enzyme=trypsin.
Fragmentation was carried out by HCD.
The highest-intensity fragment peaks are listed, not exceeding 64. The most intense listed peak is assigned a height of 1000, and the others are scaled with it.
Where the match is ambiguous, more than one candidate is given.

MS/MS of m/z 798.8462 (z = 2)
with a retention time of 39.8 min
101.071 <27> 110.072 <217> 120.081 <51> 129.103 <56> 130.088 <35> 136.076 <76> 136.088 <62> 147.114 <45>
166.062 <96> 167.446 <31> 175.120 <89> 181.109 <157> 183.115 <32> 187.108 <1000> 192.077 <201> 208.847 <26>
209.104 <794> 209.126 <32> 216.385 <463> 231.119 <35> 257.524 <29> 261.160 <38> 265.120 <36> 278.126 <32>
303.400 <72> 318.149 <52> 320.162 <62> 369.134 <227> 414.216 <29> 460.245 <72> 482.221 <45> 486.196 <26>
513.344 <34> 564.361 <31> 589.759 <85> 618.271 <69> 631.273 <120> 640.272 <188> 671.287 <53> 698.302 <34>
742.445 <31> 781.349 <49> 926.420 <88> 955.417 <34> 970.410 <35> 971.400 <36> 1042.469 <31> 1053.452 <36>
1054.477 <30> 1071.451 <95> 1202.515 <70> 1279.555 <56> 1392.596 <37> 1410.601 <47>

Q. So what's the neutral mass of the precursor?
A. 1595.678 Da, which is the difference m/z − 1.00728 multiplied by 2.

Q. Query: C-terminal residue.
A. A, alanine.

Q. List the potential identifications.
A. {"AHC(cam)LSEVEHDTMPA": 0.99}

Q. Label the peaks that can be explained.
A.
  110.072 imm. H
  181.109 a2
  187.108 y2
  209.104 b2
  318.149 y3
  369.134 b3
  482.221 b4
  589.759 b10++
  631.273 b11-H2O++
  640.272 b11++
  671.287 y6
  698.302 b6
  926.420 b8
  1279.555 b11
  1392.596 b12-H2O
  1410.601 b12

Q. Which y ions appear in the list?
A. y2, y3 and y6.

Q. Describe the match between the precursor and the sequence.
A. The expected m/z is 798.8427, making the error +4.4 ppm.

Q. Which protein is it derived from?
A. Albumin (Alb, P07724, Mus musculus), residues 311 to 324.

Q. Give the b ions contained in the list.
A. b2, b3, b4, b6, b8, b10, b11 and b12.